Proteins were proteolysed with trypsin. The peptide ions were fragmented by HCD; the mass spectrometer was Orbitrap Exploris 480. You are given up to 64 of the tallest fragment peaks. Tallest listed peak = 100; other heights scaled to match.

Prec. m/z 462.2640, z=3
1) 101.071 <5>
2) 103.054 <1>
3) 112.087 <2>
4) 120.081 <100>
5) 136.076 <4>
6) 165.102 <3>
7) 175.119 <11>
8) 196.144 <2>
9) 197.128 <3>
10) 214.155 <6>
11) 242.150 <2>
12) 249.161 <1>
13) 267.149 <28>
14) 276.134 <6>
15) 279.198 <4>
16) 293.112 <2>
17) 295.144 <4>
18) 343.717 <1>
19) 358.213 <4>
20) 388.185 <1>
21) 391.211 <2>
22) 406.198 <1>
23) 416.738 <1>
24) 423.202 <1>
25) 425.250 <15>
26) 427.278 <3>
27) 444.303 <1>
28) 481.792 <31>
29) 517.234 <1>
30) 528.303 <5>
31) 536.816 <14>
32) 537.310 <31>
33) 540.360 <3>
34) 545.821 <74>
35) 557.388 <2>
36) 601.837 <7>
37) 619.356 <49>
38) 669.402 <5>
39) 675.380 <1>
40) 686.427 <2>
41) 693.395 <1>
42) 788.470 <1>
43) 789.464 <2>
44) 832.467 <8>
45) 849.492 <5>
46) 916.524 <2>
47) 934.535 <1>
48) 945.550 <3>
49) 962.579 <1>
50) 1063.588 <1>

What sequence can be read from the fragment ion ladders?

Precursor m/z = 462.2640, charge = 3+, neutral mass = 1383.770 Da.

With water plus a proton (19.018) as the starting point, the y ladder from the C-terminus reads:
y1 175.119: +156.101 = R
y3 444.303: +269.184 = perhaps L/I + R (order unknown)
y4 557.388: +113.085 = L/I
y5 686.427: +129.039 = E
y6 849.492: +163.065 = Y
y7 962.579: +113.087 = L/I
Last y ion to whole peptide (MH+): 422.20 = a gap (residues unknown)

From a start of one proton (1.007), the b ions read from the N-terminal end:
b2 295.144: +294.137 = a mass that would fit F + F
b3 423.202: +128.058 = Q

That gives [294.137 Da]QLYEL[269.184 Da]R; these steps do not settle the rest. L = Leu or Ile.

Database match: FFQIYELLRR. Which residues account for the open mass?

294.137 Da is FF, whose residues add up to 294.137.
269.184 Da is LR, whose residues add up to 269.185.
The peptide's calculated mass is 1383.766 Da.

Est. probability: 0.99
Peak identities:
y1 +R: 175.119
y3 +LR: 444.303
y4 +L: 557.388
y4^2: 279.198
y5 +E: 686.427
y5^2: 343.717
y6 +Y: 849.492
y6^2: 425.250
y7 +I: 962.579
y7^2: 481.792
y8^2 +Q: 545.821
y9^2 +F: 619.356
b2 +FF: 295.144
b3 +Q: 423.202
y3-17: 427.278
y4-17: 540.360
y5-17: 669.402
y6-17: 832.467
y6-17^2: 416.738
y7-17: 945.550
y8-18^2: 536.816
y8-17^2: 537.310
a2: 267.149
internal-QI-28: 214.155
internal-QI: 242.150
internal-FQ: 276.134
internal-YE: 293.112
internal-IYE-18: 388.185
internal-IYE: 406.198
Imm-Q: 101.071
Imm-R-17: 112.087
Imm-F: 120.081
Imm-Y: 136.076